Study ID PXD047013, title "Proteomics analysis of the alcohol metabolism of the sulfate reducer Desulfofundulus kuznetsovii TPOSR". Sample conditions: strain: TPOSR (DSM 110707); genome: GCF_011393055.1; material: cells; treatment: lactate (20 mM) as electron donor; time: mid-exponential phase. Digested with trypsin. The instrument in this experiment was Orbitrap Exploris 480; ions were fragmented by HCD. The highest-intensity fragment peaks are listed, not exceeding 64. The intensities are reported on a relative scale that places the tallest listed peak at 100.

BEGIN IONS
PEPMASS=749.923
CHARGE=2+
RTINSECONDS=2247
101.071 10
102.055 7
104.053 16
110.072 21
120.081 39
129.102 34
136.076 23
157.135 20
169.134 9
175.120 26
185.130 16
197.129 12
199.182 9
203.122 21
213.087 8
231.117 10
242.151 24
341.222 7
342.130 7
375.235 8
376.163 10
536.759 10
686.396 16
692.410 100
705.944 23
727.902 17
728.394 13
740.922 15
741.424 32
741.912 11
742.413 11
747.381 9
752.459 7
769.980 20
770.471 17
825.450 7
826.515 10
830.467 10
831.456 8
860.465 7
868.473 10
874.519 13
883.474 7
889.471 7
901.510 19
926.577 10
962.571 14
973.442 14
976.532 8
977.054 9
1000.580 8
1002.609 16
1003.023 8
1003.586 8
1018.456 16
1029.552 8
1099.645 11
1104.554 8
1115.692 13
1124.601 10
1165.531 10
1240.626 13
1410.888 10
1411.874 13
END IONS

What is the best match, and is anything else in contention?
DAGRVVAGVLGELSR
P(correct): 99%

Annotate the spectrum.
175.120 (y1); 375.235 (y3); 830.467 (y8); 901.510 (y9); 1000.580 (y10); 1099.645 (y11); 692.410 (y14 2+); 825.450 (b9); 1124.601 (b12); 740.922 (precursor-H2O 2+); 102.055 (imm(E))

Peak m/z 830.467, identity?
Ion: y8. m/z: 830.467. Corresponds to the last 8 residues (GVLGELSR), charge 1+.

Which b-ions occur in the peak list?
b9 and b12.

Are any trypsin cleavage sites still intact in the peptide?
Yes, 1: after R4.